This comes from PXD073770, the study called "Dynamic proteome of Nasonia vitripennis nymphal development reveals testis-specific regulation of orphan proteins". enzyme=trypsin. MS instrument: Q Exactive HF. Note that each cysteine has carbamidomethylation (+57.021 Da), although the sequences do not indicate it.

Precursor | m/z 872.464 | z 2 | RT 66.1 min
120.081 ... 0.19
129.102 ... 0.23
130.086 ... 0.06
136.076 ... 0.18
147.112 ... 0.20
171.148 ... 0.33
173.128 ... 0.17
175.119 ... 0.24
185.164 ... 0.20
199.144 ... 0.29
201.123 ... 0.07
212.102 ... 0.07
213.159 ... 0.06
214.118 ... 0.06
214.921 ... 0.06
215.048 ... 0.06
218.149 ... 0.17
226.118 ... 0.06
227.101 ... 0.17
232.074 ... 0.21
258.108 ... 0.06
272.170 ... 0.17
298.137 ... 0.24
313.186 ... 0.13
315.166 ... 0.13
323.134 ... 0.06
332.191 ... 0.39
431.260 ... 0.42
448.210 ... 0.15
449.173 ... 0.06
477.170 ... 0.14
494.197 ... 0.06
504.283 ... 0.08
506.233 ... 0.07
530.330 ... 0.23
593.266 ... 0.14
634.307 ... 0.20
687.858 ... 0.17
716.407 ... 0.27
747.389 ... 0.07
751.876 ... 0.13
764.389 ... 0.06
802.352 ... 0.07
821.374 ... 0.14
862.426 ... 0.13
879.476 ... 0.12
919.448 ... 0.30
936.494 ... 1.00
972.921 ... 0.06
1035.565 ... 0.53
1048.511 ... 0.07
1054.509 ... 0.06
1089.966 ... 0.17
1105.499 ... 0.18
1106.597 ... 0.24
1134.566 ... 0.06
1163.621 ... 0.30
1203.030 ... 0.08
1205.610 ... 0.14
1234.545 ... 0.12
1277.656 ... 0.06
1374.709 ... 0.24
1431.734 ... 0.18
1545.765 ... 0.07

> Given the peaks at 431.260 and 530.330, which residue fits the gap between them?
The gap amounts to 99.070; the matching residue is valine (V) at residue mass 99.068.

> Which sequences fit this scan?
VVNGPNGAVGYWVVNAK
Confidence: 0.99
Lower-ranked matches: none

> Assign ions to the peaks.
- 129.10: y(1)-H2O
- 130.09: y(1)-NH3
- 136.08: immonium Y
- 147.11: y(1)
- 171.15: a(2)
- 199.14: b(2)
- 201.12: y(2)-NH3
- 212.10: int. PN
- 214.12: int. VN
- 218.15: y(2)
- 313.19: b(3)
- 315.17: y(3)-NH3
- 332.19: y(3)
- 431.26: y(4)
- 530.33: y(5)
- 687.86: y(13)^2+
- 716.41: y(6)
- 879.48: y(7)
- 936.49: y(8)
- 1035.57: y(9)
- 1106.60: y(10)
- 1163.62: y(11)
- 1277.66: y(12)
- 1374.71: y(13)
- 1431.73: y(14)
- 1545.77: y(15)